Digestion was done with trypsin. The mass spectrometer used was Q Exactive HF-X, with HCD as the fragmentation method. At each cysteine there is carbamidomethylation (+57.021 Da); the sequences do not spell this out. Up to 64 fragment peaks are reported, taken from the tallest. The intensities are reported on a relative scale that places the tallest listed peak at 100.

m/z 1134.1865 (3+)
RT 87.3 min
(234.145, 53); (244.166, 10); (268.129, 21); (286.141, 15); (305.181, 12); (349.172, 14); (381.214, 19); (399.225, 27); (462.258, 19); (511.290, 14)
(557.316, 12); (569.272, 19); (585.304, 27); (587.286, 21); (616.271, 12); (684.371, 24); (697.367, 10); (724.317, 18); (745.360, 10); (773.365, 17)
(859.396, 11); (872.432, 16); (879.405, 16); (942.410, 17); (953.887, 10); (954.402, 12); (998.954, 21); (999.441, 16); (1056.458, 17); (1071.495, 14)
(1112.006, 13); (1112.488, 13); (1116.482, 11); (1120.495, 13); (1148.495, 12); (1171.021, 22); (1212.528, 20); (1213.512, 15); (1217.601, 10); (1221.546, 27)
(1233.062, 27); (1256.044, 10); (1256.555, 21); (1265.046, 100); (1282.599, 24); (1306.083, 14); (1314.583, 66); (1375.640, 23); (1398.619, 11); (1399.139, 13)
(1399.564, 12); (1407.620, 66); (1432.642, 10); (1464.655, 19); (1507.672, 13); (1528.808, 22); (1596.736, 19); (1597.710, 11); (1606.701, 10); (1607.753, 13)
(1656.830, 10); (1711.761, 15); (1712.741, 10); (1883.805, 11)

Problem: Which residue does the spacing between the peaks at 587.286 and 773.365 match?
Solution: The interval measures 186.079 and matches tryptophan (W), residue mass 186.079.

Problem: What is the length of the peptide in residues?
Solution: The peptide has 31 residues.

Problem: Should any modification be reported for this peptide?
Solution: Yes, list oxidation on M26.

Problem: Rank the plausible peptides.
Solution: GMPTSLWVSTTQDLGDDMTANLRADM(ox)DIDSK (high)

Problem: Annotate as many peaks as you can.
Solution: y23^2 at 1265.05; y25^2 at 1407.62; y24^2 at 1314.58; y2 at 234.15; y23-CH4SO^2 at 1233.06; y22^2 at 1221.55; int. PTSL at 399.23; int. PTSLW at 585.30; int. PTSLWV at 684.37; y24-CH4SO^2 at 1282.60; y25-CH4SO^2 at 1375.64; y21^2 at 1171.02; y18^2 at 998.95; y23-NH3^2 at 1256.56; b6 at 587.29; int. PTS-H2O at 268.13; y22-H2O^2 at 1212.53; y14 at 1596.74; y4 at 462.26; b6-H2O at 569.27; y6 at 724.32; b7 at 773.37; y19^2 at 1056.46; y17^2 at 942.41; b8 at 872.43; y15 at 1711.76; int. PTS at 286.14; y3 at 349.17; y24-NH3^2 at 1306.08; y29^3 at 1071.50; y20^2 at 1120.50; y27^2 at 1507.67; y17 at 1883.81; y25-H2O^2 at 1398.62; y23-H2O^2 at 1256.04